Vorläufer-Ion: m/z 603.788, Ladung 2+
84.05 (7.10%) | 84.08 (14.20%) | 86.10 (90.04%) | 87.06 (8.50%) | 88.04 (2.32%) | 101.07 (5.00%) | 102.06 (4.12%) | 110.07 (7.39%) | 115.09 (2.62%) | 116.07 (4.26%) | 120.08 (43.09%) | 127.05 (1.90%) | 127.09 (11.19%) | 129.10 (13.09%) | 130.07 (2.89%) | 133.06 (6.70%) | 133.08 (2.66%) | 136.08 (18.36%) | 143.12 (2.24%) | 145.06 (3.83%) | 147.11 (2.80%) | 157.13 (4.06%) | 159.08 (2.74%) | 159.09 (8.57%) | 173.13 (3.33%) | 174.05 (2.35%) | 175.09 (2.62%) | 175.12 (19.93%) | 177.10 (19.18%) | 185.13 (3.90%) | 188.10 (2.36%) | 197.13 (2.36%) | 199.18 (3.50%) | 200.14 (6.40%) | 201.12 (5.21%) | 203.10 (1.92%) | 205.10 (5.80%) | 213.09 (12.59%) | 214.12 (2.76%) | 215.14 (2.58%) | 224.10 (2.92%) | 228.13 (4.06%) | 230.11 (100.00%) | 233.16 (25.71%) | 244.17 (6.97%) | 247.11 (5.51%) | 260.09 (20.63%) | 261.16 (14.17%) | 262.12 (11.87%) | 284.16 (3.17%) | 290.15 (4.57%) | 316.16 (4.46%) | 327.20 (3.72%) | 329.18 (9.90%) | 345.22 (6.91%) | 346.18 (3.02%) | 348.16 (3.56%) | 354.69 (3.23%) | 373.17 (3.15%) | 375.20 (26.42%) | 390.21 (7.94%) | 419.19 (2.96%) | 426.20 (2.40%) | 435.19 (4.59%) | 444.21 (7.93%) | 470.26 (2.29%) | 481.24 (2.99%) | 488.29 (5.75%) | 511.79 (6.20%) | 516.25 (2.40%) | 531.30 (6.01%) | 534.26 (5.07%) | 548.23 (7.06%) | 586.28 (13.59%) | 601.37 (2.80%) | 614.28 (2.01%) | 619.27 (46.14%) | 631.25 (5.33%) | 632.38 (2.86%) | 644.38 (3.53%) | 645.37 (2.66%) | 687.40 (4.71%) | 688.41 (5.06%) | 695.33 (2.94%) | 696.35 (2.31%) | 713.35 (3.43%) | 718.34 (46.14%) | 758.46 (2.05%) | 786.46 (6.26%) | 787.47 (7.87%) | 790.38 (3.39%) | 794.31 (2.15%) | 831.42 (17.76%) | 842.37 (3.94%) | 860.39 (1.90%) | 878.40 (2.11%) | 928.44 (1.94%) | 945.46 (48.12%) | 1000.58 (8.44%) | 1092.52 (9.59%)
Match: SGDLASTVM[+15.9949]VPN, almost certain
Chemical formula: C49H83N13O20S
Share of listed intensity explained: 30%
Bonds covered: 7 of 11
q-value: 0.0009
Precursor neutral mass: 1205.561 Da
Cleavage: one end was not made by the enzyme
Order not shown by the fragments: S1-G2, S6-M9
Peak assignments: L/I immonium 86.10 | N immonium 87.06 | D immonium 88.04 | b2-H2O 127.05 | y1 133.06 | b2 145.06 | y2-NH3 213.09 | y2 230.11 | b3 260.09 | y3 329.18 | internal-VM[+15.9949]V 346.18 | internal-TVM[+15.9949] 348.16 | b4 373.17 | b5-H2O 426.20 | internal-STVM[+15.9949] 435.19 | b5 444.21 | b7-H2O 614.28 | b8-H2O 713.35 | b9-H2O 860.39 | b9 878.40

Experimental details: The sample originates from Pseudomonas aeruginosa BWHPSA046. The sample: strain: PAO1; material: total cell lysate; extract: streptavidin enrichment of desthiobiotin-clicked proteins. Proteolytic enzyme: trypsin. Instrument: Q Exactive Plus. Fragments with a clear isotope pattern were recalculated as singly charged ions.